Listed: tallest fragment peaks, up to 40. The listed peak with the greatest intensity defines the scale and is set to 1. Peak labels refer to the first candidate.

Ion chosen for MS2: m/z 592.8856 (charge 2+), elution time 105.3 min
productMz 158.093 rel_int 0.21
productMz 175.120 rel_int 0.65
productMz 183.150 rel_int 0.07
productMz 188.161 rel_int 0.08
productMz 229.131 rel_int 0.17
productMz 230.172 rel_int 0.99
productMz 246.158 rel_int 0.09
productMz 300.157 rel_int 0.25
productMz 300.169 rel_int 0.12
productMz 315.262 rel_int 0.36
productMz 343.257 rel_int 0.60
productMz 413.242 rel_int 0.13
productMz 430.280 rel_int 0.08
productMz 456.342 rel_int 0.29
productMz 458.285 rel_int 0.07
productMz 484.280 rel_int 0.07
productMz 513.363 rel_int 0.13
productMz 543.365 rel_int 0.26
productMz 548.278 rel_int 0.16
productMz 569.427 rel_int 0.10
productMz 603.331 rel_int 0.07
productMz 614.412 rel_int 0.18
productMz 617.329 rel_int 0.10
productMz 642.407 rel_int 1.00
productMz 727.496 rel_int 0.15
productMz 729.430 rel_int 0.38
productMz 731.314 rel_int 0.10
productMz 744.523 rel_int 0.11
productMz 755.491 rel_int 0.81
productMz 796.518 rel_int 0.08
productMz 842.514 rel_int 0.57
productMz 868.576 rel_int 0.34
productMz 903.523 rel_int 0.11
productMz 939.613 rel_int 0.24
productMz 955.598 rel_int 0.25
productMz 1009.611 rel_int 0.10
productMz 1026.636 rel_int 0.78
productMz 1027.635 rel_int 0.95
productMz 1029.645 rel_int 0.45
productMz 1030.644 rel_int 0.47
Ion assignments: y1-NH3 = 158.09; y1 = 175.12; y2-NH3 = 229.13; whole tag = 230.17; y2 = 246.16; IGE internal = 300.16; y3-NH3 = 300.17; a1 = 315.26; b1 = 343.26; IGEI internal = 413.24; y4 = 430.28; b2 = 456.34; b3 = 513.36; y5 = 543.37; a4 = 614.41; b4 = 642.41; a5 = 727.50; y7 = 729.43; b5 = 755.49; y8 = 842.51; b6 = 868.58; b7 = 939.61
Candidates, best first: {"(tmt)-LIGEILAAR": "99%"}
Theoretical neutral mass: 1183.7491 Da | Precursor mass error: +6.3 ppm | Explained intensity: 66% | Backbone bonds with an ion: 8 of 8 | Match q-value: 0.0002 | Protein match: Transcriptional regulator, XRE family (Dhaf_1442, B8FNX1) | Position in protein: 31-39 | Neutral mass: 1183.757 Da | Residues whose order the peaks leave open: none

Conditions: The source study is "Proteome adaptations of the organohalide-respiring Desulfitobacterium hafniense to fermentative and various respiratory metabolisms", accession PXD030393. This sample is of Desulfitobacterium hafniense DCB-2 origin. Conditions of this sample: strain: DCB-2; material: cells; extract: OFF-Gel peptide fraction; fraction: 07. The sample was digested using trypsin. Fragmentation was carried out by HCD, with Orbitrap Fusion Lumos as the instrument.